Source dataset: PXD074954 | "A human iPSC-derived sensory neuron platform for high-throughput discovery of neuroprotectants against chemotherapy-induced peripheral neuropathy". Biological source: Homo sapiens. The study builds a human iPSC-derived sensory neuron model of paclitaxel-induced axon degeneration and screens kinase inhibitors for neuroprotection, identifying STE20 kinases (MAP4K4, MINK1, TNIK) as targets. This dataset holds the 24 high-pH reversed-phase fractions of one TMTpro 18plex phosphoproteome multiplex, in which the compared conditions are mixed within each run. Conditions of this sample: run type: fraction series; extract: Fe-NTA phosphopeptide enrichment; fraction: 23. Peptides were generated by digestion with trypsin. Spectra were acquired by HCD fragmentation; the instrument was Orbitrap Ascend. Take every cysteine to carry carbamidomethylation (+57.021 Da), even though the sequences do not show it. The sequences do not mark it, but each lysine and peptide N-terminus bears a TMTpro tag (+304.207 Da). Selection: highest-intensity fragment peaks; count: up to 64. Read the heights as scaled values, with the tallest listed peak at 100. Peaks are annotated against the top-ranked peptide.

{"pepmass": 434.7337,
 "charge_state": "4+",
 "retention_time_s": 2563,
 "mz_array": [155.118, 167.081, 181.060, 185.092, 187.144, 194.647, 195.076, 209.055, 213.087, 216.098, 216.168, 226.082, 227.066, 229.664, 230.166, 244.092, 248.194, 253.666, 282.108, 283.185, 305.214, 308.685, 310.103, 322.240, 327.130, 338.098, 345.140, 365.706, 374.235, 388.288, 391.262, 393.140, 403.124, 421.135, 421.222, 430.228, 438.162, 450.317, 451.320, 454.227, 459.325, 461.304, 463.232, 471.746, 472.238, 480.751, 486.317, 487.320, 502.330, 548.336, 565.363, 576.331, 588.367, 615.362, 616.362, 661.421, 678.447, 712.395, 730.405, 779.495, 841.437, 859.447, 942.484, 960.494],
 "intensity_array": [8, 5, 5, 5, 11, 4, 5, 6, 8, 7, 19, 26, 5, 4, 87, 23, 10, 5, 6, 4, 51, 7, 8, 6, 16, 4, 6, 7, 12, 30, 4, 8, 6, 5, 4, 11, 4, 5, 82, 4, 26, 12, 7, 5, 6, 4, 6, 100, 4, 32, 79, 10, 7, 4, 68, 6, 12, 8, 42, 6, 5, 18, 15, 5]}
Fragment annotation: 216.098: EN-CO internal, 226.082: EN-H2O internal, 244.092: EN internal, 283.185: y2++, 305.214: tag ion, 327.130: NET-H2O internal, 345.140: NET internal, 430.228: parent-H2O++++, 451.320: y1+, 487.320: b2-H3PO4+, 548.336: y2-NH3+, 565.363: y2+, 616.362: b3-H3PO4+, 661.421: y3-NH3+, 678.447: y3+, 730.405: b4-H3PO4+, 779.495: y4+, 859.447: b5-H3PO4+, 960.494: b6-H3PO4+
Candidates, best first:
1. S[Phospho]LENETLNK	almost certain, 99%
Formula: C59[13C]14H125N14[15N]4O27P | Theoretical neutral mass: 1734.9050 Da | Error: +0.4 ppm | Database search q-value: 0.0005 | Protein's organism: Homo sapiens